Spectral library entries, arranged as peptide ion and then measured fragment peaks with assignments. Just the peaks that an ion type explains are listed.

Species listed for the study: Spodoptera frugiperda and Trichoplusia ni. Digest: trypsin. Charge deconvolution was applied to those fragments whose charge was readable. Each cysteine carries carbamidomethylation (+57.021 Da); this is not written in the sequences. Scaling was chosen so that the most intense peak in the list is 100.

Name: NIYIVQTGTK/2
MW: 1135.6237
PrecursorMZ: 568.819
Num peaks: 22
129.102 43 y1-H2O
130.087 7 y1-NH3
136.076 31 immonium Y
147.113 12 y1
200.140 100 a2
228.134 24 b2
248.161 2 y2
249.160 13 IY-CO internal
277.155 10 IY internal
305.182 7 y3
376.224 2 YIV internal
388.223 3 y4-H2O
391.198 8 b3
406.230 20 y4
516.279 4 y5-H2O
517.260 8 y5-NH3
534.288 9 y5
615.347 2 y6-H2O
633.357 21 y6
746.441 13 y7
891.491 3 y8-H2O
909.504 26 y8
How sure: near certain, 99%

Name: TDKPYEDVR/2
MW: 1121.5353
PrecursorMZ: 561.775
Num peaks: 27
112.087 3 immonium R-NH3
136.076 4 immonium Y
158.093 6 y1-NH3
175.119 27 y1
189.087 6 a2
217.082 5 b2
233.129 7 PY-CO internal
244.129 11 DK internal
257.161 5 y2-NH3
261.124 6 PY internal
274.188 100 y2
327.167 5 b3-H2O
345.178 2 b3
389.215 5 y3
389.691 5 y6^2
390.167 3 PYE internal
408.140 2 YED internal
501.230 1 y4-NH3
505.193 13 PYED internal
518.258 3 y4
604.258 2 PYEDV internal
681.320 11 y5
761.347 3 y6-NH3
778.373 94 y6
849.360 2 b7
889.448 2 y7-NH3
906.469 10 y7
How sure: near certain, 99%